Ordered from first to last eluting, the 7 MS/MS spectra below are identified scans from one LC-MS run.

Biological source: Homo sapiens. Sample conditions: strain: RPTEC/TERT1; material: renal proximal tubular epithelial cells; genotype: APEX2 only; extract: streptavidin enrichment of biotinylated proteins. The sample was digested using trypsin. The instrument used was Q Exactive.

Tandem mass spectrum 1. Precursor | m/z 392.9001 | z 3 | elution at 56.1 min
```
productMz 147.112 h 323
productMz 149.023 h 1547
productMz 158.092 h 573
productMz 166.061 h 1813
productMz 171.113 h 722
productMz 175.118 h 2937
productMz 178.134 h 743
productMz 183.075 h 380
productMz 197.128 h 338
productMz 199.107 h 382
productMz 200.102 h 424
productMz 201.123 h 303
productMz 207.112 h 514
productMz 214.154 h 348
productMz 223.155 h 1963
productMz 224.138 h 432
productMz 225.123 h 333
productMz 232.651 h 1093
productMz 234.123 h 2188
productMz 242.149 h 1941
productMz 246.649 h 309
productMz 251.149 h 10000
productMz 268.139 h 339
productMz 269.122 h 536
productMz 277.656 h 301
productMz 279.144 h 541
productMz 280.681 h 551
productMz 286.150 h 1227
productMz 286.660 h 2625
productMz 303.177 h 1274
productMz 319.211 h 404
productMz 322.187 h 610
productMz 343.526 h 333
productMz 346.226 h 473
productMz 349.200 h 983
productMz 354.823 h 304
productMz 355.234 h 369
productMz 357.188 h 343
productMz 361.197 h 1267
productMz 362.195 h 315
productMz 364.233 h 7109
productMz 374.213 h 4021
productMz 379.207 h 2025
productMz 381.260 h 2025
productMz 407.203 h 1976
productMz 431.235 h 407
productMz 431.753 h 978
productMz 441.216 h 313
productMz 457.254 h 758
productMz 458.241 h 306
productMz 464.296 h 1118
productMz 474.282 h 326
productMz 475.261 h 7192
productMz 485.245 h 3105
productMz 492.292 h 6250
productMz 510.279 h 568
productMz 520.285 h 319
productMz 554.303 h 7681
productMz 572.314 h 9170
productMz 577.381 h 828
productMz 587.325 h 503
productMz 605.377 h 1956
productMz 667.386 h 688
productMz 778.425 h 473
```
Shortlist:
1. LHLQLPTAQR (secure)
Annotation:
| m/z | ion |
|---|---|
| 175.12 | y1 |
| 303.18 | y2 |
| 374.21 | y3 |
| 475.26 | y4 |
| 572.31 | y5 |
| 286.66 | y5++ |
| 251.15 | b2 |
| 364.23 | b3 |
| 492.29 | b4 |
| 246.65 | b4++ |
| 605.38 | b5 |
| 158.09 | y1-NH3 |
| 286.15 | y2-NH3 |
| 357.19 | y3-NH3 |
| 457.25 | y4-H2O |
| 554.30 | y5-H2O |
| 277.66 | y5-H2O++ |
| 667.39 | y6-H2O |
| 346.23 | b3-H2O |
| 474.28 | b4-H2O |
| 223.16 | a2 |
| 464.30 | a4 |
| 577.38 | a5 |
| 171.11 | PT-CO internal |
| 199.11 | PT internal |
| 200.10 | AQ internal |
| 214.15 | LQ-CO internal |
| 242.15 | LQ internal |
| 355.23 | LQL internal |
| 379.21 | HLQ internal |

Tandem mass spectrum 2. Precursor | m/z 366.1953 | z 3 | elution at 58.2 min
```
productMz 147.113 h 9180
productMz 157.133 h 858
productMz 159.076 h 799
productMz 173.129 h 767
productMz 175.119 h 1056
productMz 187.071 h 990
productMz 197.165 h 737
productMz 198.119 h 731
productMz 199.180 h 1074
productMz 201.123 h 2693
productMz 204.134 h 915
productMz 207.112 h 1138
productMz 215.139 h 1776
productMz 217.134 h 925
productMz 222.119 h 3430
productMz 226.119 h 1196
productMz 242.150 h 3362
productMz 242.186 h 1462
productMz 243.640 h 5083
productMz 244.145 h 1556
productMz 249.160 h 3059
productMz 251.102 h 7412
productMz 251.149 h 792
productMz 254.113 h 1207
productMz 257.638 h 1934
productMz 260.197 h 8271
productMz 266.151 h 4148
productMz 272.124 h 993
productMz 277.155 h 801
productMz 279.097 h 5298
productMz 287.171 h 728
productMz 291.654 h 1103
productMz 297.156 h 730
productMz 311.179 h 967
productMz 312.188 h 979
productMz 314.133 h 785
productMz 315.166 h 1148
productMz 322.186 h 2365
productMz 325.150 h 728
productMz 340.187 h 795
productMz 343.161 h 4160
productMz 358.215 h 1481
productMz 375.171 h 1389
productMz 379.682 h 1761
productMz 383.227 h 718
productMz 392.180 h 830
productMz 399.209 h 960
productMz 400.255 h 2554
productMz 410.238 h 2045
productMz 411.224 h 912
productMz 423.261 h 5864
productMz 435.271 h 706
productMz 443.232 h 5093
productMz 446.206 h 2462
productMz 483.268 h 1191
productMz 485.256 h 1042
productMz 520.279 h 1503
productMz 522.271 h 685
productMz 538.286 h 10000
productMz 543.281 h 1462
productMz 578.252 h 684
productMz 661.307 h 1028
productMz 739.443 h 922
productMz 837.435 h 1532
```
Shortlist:
1. MKDALDYLK (secure)
Annotation:
| m/z | ion |
|---|---|
| 147.11 | y1 |
| 260.20 | y2 |
| 423.26 | y3 |
| 538.29 | y4 |
| 837.44 | y7 |
| 483.27 | y8++ |
| 375.17 | b3 |
| 446.21 | b4 |
| 242.19 | y2-H2O |
| 520.28 | y4-H2O |
| 315.17 | KDA internal |
| 392.18 | LDY internal |

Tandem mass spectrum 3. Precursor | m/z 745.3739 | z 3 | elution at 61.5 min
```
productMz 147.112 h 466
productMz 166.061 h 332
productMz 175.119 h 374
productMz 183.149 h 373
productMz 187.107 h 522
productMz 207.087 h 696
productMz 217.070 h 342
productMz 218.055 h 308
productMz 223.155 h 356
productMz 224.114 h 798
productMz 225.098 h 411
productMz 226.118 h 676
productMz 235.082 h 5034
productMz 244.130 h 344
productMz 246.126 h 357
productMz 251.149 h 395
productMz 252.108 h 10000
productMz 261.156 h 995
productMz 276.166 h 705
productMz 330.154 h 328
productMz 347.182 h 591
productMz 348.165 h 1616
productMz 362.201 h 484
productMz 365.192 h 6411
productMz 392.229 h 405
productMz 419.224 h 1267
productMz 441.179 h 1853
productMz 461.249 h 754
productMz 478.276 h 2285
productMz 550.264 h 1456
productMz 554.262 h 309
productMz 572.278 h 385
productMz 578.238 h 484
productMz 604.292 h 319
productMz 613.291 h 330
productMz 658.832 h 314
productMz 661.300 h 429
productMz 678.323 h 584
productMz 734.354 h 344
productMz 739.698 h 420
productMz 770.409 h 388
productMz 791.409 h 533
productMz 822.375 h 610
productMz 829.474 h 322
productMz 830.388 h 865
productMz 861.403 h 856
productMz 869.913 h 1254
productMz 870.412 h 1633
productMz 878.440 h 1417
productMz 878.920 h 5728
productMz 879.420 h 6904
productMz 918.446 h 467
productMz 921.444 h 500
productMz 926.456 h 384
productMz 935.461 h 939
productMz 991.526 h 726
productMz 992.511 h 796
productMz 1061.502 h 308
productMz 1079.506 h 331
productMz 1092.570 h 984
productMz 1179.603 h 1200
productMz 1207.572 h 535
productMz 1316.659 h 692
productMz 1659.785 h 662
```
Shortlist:
1. NHILPPMDHSTISLQMGTNK (secure)
Annotation:
| m/z | ion |
|---|---|
| 147.11 | y1 |
| 261.16 | y2 |
| 362.20 | y3 |
| 419.22 | y4 |
| 550.26 | y5 |
| 678.32 | y6 |
| 791.41 | y7 |
| 878.44 | y8 |
| 991.53 | y9 |
| 1092.57 | y10 |
| 1179.60 | y11 |
| 1316.66 | y12 |
| 658.83 | y12++ |
| 1659.79 | y15 |
| 830.39 | y15++ |
| 878.92 | y16++ |
| 935.46 | y17++ |
| 252.11 | b2 |
| 365.19 | b3 |
| 478.28 | b4 |
| 918.45 | b8 |
| 244.13 | y2-NH3 |
| 661.30 | y6-NH3 |
| 861.40 | y8-NH3 |
| 869.91 | y16-H2O++ |
| 870.41 | y16-NH3++ |
| 926.46 | y17-H2O++ |
| 235.08 | b2-NH3 |
| 347.18 | b3-H2O |
| 348.17 | b3-NH3 |
| 461.25 | b4-NH3 |
| 613.29 | b11-H2O++ |
| 224.11 | a2 |
| 739.70 | precursor-NH3+++ |
| 207.09 | HS-H2O internal |
| 223.16 | HI-CO internal |
| 225.10 | HS internal |
| 251.15 | HI internal |
| 441.18 | PPMD internal |
| 578.24 | PPMDH internal |
| 879.42 | y16++ iso1 |

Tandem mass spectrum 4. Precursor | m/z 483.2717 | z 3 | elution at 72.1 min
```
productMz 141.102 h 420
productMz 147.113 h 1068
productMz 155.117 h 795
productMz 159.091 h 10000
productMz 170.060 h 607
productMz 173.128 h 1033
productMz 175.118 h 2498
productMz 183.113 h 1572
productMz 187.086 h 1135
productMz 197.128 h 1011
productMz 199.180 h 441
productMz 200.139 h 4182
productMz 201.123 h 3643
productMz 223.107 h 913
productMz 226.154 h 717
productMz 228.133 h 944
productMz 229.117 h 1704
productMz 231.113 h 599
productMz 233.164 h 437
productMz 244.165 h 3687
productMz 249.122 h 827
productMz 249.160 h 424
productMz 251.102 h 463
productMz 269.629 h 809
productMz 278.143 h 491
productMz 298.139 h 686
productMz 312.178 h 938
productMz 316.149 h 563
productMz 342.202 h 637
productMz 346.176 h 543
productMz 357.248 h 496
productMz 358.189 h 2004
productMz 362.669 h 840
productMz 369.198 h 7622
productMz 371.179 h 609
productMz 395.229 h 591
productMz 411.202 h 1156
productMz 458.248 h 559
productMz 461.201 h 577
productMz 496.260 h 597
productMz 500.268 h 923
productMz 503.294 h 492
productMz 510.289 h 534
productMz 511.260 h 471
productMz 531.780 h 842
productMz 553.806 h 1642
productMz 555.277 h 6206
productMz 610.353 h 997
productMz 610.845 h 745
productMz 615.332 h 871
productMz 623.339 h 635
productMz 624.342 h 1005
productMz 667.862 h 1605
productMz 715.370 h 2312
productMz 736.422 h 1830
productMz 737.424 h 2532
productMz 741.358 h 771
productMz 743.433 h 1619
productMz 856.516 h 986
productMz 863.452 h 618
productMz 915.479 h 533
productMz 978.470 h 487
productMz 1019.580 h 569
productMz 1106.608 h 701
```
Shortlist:
1. LDLSYIKEELPK (secure)
Annotation:
| m/z | ion |
|---|---|
| 147.11 | y1 |
| 244.17 | y2 |
| 357.25 | y3 |
| 615.33 | y5 |
| 743.43 | y6 |
| 856.52 | y7 |
| 1019.58 | y8 |
| 510.29 | y8++ |
| 1106.61 | y9 |
| 553.81 | y9++ |
| 610.35 | y10++ |
| 667.86 | y11++ |
| 229.12 | b2 |
| 342.20 | b3 |
| 226.15 | y2-H2O |
| 201.12 | a2 |
| 298.14 | DLS-H2O internal |
| 316.15 | DLS internal |
| 500.27 | IKEE internal |

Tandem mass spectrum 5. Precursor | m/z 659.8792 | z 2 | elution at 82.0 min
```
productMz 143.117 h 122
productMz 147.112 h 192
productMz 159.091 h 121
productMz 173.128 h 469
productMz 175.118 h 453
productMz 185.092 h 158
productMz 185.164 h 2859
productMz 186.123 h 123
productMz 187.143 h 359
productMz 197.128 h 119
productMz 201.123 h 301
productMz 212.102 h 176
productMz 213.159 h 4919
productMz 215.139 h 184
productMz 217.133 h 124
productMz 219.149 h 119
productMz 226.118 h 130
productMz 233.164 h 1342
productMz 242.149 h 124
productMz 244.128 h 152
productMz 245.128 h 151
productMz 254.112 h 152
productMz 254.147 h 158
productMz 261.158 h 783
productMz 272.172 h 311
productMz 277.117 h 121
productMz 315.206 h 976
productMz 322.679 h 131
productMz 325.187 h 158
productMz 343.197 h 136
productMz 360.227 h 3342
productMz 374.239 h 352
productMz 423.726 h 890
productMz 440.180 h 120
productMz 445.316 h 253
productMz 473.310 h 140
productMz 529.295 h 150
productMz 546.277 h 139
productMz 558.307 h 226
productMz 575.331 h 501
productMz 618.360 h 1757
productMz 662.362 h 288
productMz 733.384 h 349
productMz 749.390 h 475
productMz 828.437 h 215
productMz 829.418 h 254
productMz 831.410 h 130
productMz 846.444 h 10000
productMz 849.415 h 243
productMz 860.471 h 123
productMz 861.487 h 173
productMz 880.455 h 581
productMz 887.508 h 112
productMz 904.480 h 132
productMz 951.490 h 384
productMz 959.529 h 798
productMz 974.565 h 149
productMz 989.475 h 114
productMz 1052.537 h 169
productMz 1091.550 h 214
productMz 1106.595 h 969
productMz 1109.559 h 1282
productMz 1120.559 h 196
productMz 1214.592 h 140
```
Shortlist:
1. VLFIPSSPGVFR (secure)
Annotation:
| m/z | ion |
|---|---|
| 175.12 | y1 |
| 575.33 | y5 |
| 662.36 | y6 |
| 749.39 | y7 |
| 846.44 | y8 |
| 423.73 | y8++ |
| 959.53 | y9 |
| 1106.60 | y10 |
| 213.16 | b2 |
| 360.23 | b3 |
| 473.31 | b4 |
| 558.31 | y5-NH3 |
| 322.68 | y6-H2O++ |
| 828.44 | y8-H2O |
| 829.42 | y8-NH3 |
| 185.16 | a2 |
| 445.32 | a4 |
| 185.09 | PS internal |
| 233.16 | LF-CO internal |
| 254.15 | PGV internal |
| 261.16 | LF internal |
| 374.24 | LFI internal |

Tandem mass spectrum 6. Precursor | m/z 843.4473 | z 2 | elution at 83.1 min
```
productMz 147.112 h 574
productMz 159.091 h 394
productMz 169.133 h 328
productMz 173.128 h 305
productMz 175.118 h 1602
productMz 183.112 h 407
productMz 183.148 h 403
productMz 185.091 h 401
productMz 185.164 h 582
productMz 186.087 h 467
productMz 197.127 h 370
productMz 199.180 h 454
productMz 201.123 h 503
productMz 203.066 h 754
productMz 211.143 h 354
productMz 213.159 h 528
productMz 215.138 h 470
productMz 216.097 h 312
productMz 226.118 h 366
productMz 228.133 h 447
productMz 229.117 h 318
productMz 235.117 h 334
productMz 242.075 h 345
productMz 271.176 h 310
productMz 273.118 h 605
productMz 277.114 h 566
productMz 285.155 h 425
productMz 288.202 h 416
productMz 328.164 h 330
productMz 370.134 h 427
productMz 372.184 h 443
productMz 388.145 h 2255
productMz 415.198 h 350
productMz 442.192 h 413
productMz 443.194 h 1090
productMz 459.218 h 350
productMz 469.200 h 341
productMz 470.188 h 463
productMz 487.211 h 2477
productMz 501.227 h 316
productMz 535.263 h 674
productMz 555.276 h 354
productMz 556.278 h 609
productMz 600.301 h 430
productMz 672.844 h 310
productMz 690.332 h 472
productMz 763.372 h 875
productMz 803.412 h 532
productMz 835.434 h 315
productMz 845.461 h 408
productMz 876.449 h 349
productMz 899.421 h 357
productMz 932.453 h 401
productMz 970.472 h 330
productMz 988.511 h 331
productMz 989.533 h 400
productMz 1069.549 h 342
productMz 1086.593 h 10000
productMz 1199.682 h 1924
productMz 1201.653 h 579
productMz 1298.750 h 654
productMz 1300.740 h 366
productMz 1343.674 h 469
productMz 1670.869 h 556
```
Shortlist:
1. DSGQVIPLIVESC(+57.02)IR (secure)
Annotation:
| m/z | ion |
|---|---|
| 175.12 | y1 |
| 288.20 | y2 |
| 535.26 | y4 |
| 763.37 | y6 |
| 876.45 | y7 |
| 989.53 | y8 |
| 1086.59 | y9 |
| 1199.68 | y10 |
| 1298.75 | y11 |
| 203.07 | b2 |
| 388.15 | b4 |
| 487.21 | b5 |
| 600.30 | b6 |
| 271.18 | y2-NH3 |
| 242.08 | b3-H2O |
| 370.13 | b4-H2O |
| 469.20 | b5-H2O |
| 470.19 | b5-NH3 |
| 459.22 | a5 |
| 183.15 | IP-CO internal |
| 185.16 | VI-CO internal |
| 186.09 | GQ internal |
| 201.12 | VE-CO internal |
| 211.14 | IP internal |
| 213.16 | VI internal |
| 228.13 | QV internal |
| 229.12 | VE internal |
| 273.12 | SGQ internal |
| 285.16 | GQV internal |
| 372.18 | SGQV internal |

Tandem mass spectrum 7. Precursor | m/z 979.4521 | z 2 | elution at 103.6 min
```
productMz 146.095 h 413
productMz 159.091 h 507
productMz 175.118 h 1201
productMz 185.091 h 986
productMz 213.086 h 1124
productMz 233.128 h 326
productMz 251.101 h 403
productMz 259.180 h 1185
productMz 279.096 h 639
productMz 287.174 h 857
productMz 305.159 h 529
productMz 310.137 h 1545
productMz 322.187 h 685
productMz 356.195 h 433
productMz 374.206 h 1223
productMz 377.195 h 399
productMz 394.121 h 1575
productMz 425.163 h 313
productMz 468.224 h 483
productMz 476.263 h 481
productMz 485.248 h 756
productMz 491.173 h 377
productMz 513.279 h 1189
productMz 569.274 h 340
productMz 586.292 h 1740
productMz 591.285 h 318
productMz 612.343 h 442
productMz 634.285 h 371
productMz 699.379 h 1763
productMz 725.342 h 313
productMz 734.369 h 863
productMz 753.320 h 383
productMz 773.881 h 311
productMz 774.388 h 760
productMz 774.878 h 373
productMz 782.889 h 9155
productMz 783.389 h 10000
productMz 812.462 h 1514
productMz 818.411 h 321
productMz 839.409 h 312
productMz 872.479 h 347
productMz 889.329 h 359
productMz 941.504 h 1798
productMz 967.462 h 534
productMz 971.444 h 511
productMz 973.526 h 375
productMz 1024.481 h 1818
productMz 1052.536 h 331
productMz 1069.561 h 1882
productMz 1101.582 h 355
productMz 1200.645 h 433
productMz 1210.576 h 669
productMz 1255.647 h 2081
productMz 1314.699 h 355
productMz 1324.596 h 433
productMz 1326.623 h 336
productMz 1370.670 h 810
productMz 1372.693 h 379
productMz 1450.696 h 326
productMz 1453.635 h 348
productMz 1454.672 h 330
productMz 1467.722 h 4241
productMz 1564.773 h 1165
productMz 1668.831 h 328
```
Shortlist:
1. YDDPPDWQEILTYFR (secure)
Annotation:
| m/z | ion |
|---|---|
| 175.12 | y1 |
| 322.19 | y2 |
| 485.25 | y3 |
| 586.29 | y4 |
| 699.38 | y5 |
| 812.46 | y6 |
| 941.50 | y7 |
| 1069.56 | y8 |
| 1255.65 | y9 |
| 1370.67 | y10 |
| 1467.72 | y11 |
| 734.37 | y11++ |
| 1564.77 | y12 |
| 782.89 | y12++ |
| 279.10 | b2 |
| 394.12 | b3 |
| 491.17 | b4 |
| 889.33 | b7 |
| 305.16 | y2-NH3 |
| 468.22 | y3-NH3 |
| 569.27 | y4-NH3 |
| 1052.54 | y8-NH3 |
| 1450.70 | y11-NH3 |
| 773.88 | y12-H2O++ |
| 251.10 | a2 |
| 185.09 | DP-CO internal |
| 213.09 | DP internal |
| 310.14 | DPP internal |
| 425.16 | DDPP internal |
| 753.32 | PPDWQE internal |
| 159.09 | imm(W) |
| 783.39 | y12++ iso1 |